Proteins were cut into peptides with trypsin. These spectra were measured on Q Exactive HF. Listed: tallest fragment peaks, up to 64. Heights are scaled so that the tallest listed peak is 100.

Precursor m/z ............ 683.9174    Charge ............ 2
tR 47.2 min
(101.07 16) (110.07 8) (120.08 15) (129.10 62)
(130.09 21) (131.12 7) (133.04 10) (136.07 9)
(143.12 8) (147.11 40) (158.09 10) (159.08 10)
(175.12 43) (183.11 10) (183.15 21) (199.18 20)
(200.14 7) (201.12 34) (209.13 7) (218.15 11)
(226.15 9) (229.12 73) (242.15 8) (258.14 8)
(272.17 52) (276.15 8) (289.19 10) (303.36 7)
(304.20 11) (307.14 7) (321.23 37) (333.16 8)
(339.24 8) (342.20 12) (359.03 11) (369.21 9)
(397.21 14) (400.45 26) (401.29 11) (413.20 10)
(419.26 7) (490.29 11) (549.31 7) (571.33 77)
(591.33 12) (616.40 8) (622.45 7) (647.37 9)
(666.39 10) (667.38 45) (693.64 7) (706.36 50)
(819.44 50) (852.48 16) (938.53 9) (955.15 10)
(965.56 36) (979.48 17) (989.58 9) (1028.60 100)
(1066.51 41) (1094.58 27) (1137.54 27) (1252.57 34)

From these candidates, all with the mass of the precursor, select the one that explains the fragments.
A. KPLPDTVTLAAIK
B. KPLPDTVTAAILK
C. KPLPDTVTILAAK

KPLPDTVTILAAK, labeled C. Match counts for b and y ions: 7 for A, 6 for B and 9 for C.

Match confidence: very strong
Ion assignments: 147.11: y1+, 218.15: y2+, 289.19: y3+, 616.40: y6+, 1028.60: y10+, 226.15: b2+, 339.24: b3+, 852.48: b8+, 965.56: b9+, 129.10: y1-H2O+, 130.09: y1-NH3+, 200.14: y2-H2O+, 201.12: y2-NH3+, 209.13: b2-NH3+, 321.23: b3-H2O+, 419.26: b4-NH3+, 413.20: PDTV internal